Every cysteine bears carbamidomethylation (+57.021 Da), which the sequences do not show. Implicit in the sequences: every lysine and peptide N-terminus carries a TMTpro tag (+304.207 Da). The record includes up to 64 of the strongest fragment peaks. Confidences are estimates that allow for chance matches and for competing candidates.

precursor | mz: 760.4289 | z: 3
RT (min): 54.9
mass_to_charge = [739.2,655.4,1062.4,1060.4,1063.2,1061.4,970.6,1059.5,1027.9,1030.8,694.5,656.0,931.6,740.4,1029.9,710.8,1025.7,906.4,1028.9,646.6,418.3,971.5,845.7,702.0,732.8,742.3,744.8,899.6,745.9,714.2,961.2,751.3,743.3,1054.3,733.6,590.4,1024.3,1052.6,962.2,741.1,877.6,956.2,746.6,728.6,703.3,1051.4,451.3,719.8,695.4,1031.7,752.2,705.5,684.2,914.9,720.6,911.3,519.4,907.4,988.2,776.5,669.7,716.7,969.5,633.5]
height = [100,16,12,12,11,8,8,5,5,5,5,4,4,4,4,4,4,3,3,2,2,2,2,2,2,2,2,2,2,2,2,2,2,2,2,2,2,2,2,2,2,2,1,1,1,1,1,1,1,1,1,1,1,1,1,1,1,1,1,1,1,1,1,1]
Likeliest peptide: LTAWTKPDCM(ox)K
Confidence: very high
Modified residues: oxidation on M10
Formula: C83[13C]21H170N18[15N]6O27S2
Calculated mass: 2278.2635 Da
Mass error: +0.6 ppm
Share of listed intensity explained: 13%
From protein: Serpin B9 (SERPINB9, P50453)
Protein's organism: Homo sapiens
Observed mass: 2278.265 Da
Residues the ladder does not order: T2-A3, W4-T5, P7-K11
Fragment annotation:
418.3,b1
655.4,b6^2+
702.0,y6^2+
845.7,y8^2+
931.6,y10^2+
970.6,y5
971.5,y5 iso1

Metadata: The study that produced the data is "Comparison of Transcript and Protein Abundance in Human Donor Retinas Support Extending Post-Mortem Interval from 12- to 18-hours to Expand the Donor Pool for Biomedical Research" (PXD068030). Sample: Homo sapiens. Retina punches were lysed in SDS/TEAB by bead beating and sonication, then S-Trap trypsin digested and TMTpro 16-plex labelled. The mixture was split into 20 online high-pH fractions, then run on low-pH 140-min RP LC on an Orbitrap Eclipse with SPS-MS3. Recorded for this sample: material: retina (macular punch inferior to fovea); mixed in multiplex: post-mortem interval 12 h and 18 h, 7 donors; fraction: high pH fraction 40% acetonitrile. The digestion used trypsin. Run on Orbitrap Eclipse, fragmented with CID. MS2 resolution: low (0.5 m/z tolerance).